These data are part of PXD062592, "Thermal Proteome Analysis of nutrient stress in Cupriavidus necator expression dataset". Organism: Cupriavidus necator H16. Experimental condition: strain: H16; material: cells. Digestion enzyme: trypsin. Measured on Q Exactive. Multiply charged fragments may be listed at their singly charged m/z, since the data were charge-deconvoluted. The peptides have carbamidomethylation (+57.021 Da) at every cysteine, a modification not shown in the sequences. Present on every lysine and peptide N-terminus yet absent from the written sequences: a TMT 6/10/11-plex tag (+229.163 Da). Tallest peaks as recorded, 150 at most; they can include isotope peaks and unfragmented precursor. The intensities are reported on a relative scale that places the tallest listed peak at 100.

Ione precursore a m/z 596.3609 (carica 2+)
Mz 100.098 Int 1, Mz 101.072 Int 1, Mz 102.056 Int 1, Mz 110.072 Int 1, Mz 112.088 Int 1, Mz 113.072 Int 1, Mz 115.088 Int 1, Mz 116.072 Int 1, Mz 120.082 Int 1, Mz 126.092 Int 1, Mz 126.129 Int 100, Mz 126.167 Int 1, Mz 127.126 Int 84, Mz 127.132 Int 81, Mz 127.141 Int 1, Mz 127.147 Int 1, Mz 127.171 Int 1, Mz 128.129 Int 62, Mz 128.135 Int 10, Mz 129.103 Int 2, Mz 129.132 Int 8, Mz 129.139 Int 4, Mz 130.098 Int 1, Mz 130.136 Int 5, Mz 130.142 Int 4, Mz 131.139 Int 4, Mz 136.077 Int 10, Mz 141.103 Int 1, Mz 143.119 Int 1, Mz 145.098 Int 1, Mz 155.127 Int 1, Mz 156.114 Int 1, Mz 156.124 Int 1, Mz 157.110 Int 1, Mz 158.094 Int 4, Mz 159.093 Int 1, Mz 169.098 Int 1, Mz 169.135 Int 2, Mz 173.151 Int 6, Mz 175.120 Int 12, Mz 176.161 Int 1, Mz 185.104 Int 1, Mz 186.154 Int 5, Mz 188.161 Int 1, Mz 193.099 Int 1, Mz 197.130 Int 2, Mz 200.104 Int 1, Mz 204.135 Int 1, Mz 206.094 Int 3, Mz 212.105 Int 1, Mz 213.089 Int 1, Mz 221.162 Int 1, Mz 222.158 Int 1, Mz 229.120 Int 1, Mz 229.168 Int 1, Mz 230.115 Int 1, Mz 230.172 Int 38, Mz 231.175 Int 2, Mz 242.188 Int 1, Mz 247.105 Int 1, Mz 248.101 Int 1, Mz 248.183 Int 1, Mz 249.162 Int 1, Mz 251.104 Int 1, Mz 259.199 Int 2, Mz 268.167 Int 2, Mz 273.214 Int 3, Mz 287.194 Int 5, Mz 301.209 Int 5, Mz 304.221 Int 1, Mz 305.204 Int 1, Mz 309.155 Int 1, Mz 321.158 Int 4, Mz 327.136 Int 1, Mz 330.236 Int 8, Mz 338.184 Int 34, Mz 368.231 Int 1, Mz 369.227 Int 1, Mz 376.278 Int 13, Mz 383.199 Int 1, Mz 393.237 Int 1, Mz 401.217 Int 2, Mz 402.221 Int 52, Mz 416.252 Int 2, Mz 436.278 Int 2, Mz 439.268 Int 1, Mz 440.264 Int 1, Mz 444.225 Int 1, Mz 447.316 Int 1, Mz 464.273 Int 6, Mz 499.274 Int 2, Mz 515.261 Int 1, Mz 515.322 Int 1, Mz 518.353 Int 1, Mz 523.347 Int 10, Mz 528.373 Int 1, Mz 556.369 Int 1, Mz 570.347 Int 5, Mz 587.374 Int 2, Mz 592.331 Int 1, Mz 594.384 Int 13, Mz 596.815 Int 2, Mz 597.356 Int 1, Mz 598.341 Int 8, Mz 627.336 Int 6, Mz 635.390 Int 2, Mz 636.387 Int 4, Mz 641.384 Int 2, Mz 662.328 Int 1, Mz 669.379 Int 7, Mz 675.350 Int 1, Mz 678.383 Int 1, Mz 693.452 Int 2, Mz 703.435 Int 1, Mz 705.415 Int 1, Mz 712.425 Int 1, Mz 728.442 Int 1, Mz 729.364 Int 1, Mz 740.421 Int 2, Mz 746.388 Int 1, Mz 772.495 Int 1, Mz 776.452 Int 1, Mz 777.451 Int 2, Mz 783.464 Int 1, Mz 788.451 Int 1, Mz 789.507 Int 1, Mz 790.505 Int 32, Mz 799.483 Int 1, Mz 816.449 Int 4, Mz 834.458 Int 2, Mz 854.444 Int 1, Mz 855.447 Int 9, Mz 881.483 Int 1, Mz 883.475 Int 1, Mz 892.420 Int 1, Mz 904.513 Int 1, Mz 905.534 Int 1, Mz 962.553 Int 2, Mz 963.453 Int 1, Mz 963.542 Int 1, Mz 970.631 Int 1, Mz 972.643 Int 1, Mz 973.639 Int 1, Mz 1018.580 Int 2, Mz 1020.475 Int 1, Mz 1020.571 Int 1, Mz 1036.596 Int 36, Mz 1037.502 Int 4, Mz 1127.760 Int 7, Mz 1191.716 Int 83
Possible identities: {"GDPVAFK": "secure"}
Monoisotopic mass: 1190.7065 Da
Error: +0.6 ppm
Protein match: Acetyl-CoA acetyltransferase (phaA, P14611)
Order not shown by the fragments: none
Annotation:
- immonium F, 120.082
- reporter ion, 126.129
- reporter ion, 127.126
- reporter ion, 127.132
- reporter ion, 128.129
- reporter ion, 128.135
- reporter ion, 129.132
- reporter ion, 129.139
- reporter ion, 130.136
- reporter ion, 130.142
- reporter ion, 131.139
- cleaved tag, 230.172
- cleaved tag isotope, 231.175
- a1, 259.199
- PVA internal, 268.167
- b1, 287.194
- y1, 376.278
- b2, 402.221
- b3, 499.274
- y2, 523.347
- a4, 570.347
- y3, 594.384
- b4, 598.341
- a5, 641.384
- b5, 669.379
- y4, 693.452
- a6, 788.451
- y5, 790.505
- b6, 816.449
- y6, 905.534
- parent, 1191.716